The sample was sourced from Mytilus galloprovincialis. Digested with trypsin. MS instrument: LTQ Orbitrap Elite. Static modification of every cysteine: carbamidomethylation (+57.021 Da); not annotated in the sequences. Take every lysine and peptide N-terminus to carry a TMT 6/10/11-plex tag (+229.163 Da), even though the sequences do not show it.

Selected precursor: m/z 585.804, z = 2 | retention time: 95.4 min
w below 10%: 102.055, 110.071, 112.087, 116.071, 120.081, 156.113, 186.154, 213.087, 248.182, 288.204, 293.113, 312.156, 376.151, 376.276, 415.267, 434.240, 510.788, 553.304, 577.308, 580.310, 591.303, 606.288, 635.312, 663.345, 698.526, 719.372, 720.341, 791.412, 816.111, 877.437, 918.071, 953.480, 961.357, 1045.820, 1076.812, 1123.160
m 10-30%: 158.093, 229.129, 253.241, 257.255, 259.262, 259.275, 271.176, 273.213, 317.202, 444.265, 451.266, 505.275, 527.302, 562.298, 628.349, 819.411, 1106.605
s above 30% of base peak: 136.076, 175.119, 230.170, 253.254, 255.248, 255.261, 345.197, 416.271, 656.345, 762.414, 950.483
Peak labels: 175.119 = y1; 288.204 = y2; 451.266 = y3; 580.310 = y4; 345.197 = b1; 444.265 = b2; 591.303 = b3; 720.341 = b4; 158.093 = y1-NH3; 271.176 = y2-NH3; 434.240 = y3-NH3; 562.298 = y4-H2O; 663.345 = y5-CH4SO; 762.414 = y6-CH4SO; 527.302 = b3-CH4SO; 656.345 = b4-CH4SO; 819.411 = b5-CH4SO; 317.202 = a1; 416.271 = a2; 376.151 = internal-VM(ox)E; 102.055 = imm(E); 112.087 = imm(R-NH3); 136.076 = imm(Y); 230.170 = tag ion
Match: DVM(ox)EYLR, firm, 99%
Mods: oxidation on M3; Chemical formula: C48[13C]4H84N11[15N]O16S; Backbone bonds with an ion: 6 of 6; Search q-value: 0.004; Species: Mytilus galloprovincialis; Precursor neutral mass: 1169.593 Da; Residues whose order the peaks leave open: none